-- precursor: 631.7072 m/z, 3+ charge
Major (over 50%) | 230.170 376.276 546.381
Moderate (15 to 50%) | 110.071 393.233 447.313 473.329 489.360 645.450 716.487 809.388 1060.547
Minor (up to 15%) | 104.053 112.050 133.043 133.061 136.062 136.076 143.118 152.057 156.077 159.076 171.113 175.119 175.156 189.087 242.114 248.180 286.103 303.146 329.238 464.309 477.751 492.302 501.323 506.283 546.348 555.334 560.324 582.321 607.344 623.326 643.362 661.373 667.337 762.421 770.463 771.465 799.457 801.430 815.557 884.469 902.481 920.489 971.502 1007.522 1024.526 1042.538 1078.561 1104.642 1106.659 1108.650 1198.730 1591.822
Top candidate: TSK(tmt)DTSASAVAVGLK(tmt) (prob. 99%)
Chemical formula: C76[13C]8H147N19[15N]2O27 | Theoretical neutral mass: 1892.0984 Da | Bonds covered: 12 of 14 | Source protein: Trifunctional enzyme subunit alpha, mitochondrial (HADHA, P40939)
Ion assignments:
| m/z | ion |
|---|---|
| 376.276 | y(1) +K(tmt) |
| 489.360 | y(2) +L |
| 546.381 | y(3) +G |
| 645.450 | y(4) +V |
| 716.487 | y(5) +A |
| 815.557 | y(6) +V |
| 189.087 | b(2) +TS |
| 546.348 | b(3) +K(tmt) |
| 661.373 | b(4) +D |
| 762.421 | b(5) +T |
| 920.489 | b(7) +SA |
| 1007.522 | b(8) +S |
| 1078.561 | b(9) +A |
| 643.362 | b(4)-H2O |
| 902.481 | b(7)-H2O |
| 1060.547 | b(9)-H2O |
| 143.118 | int(AV-CO) |
| 159.076 | int(SA) |
| 171.113 | int(AV) |
| 560.324 | int(SK(tmt)D) |
| 230.170 | intact tag |

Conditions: Sample from Homo sapiens. Recorded for this sample: material: esophageal biopsy; multiplexed: Barrett's esophagus, paired adjacent normal and non-Barrett's control biopsies. Peptides were generated by digestion with trypsin. For these measurements the instrument was Q Exactive HF-X. The peak lists were processed by MaxQuant, which moves fragments of known charge to their 1+ m/z.